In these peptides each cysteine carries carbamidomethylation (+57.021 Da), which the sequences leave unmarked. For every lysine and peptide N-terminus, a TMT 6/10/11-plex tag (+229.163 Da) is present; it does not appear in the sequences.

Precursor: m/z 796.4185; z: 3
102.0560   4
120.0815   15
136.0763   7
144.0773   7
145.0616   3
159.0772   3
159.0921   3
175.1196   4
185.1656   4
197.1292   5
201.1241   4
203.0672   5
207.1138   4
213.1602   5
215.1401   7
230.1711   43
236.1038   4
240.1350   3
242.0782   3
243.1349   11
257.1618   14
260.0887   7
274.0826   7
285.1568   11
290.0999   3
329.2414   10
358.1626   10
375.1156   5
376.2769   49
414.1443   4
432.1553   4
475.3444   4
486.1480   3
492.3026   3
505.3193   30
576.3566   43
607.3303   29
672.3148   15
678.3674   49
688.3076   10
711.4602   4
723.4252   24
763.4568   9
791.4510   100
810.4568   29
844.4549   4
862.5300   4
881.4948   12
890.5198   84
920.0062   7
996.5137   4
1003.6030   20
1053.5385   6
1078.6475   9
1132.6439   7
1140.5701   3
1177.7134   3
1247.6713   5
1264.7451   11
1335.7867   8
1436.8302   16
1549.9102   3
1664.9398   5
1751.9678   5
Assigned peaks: 791.4510 [b5], 890.5198 [b6], 376.2769 [y1], 678.3674 [b4], 576.3566 [y3], 230.1711 [whole tag], 505.3193 [y2], 607.3303 [b3], 810.4568 [y5], 723.4252 [y4], 1003.6030 [b7], 120.0815 [immonium F], 881.4948 [y6], 243.1349 [internal LE], 358.1626 [internal LED], 329.2414 [b1], 763.4568 [a5], 136.0763 [immonium Y], 260.0887 [internal DSG], 215.1401 [internal LE-CO], 1132.6439 [b8], 1053.5385 [y8], 1247.6713 [b9], 375.1156 [internal DSGD], 213.1602 [internal LV], 203.0672 [internal DS], 996.5137 [y7], 862.5300 [a6], 185.1656 [internal LV-CO], 102.0560 [immonium E], 1140.5701 [y9], 159.0772 [internal AS], 492.3026 [b2], 242.0782 [internal DSG-H2O], 145.0616 [internal SG]
Putative peptide: VYDALVLEDSGDASFAEK (99%)
Mods: only the fixed ones
Calculated mass: 2386.2310 Da
Error: +1.1 ppm
Bond coverage: 17 of 17
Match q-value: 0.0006
Measured neutral mass: 2386.234 Da

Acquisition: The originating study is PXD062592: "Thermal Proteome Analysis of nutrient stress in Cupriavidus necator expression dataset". The sample was obtained from Cupriavidus necator H16. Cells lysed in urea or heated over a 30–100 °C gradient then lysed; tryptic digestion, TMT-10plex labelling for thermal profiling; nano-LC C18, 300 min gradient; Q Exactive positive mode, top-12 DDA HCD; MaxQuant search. Conditions of this sample: strain: H16; material: cells. The proteins had been digested by trypsin. Source instrument: Q Exactive. Peaks come from MaxQuant's processed lists, in which most multiply charged fragments are given as 1+.